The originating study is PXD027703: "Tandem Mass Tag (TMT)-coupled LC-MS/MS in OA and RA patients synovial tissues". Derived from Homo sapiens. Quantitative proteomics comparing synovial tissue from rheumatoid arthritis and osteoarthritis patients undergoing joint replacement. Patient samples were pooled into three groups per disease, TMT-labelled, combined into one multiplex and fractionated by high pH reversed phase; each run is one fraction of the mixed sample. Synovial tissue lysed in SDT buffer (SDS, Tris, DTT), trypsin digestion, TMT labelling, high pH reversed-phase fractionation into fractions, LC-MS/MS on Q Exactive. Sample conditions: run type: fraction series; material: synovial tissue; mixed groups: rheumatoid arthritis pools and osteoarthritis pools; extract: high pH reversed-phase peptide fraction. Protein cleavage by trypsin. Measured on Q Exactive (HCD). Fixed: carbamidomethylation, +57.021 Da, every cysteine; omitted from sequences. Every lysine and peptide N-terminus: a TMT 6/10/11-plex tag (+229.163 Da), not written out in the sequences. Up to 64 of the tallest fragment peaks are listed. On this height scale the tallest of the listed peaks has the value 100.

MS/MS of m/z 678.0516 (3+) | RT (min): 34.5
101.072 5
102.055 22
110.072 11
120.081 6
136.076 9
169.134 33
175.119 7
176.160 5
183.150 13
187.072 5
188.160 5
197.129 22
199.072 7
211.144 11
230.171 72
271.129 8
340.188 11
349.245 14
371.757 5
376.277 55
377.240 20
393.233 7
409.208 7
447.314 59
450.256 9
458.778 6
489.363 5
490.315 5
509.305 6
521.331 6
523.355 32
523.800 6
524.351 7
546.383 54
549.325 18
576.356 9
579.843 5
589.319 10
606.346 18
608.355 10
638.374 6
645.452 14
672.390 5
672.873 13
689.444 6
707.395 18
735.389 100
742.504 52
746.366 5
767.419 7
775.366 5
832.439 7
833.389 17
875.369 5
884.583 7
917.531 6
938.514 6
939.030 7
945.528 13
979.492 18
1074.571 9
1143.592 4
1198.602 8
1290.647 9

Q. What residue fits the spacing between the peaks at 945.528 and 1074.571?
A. They sit 129.043 apart, and that matches glutamate (E) (residue mass 129.043).

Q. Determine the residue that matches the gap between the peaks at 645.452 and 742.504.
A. Observed 97.052, residue mass 97.053, matched to proline (P).

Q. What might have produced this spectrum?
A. {"YGVGEPLESEPVVAK": "99%"}

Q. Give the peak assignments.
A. y_1 at 376.277; y_2 at 447.314; y_3 at 546.383; y_4 at 645.452; y_5 at 742.504; y_5++ at 371.757; b_1 at 393.233; b_2 at 450.256; b_3 at 549.325; b_4 at 606.346; b_5 at 735.389; b_6 at 832.439; b_7 at 945.528; b_8 at 1074.571; b_10 at 1290.647; b_9-H2O at 1143.592; a_3 at 521.331; a_5 at 707.395; a_7 at 917.531; int. PV-CO at 169.134; int. PL-CO at 183.150; int. GE at 187.072; int. PV at 197.129; int. PL at 211.144; int. EPL at 340.188; imm E at 102.055; imm Y at 136.076; whole tag at 230.171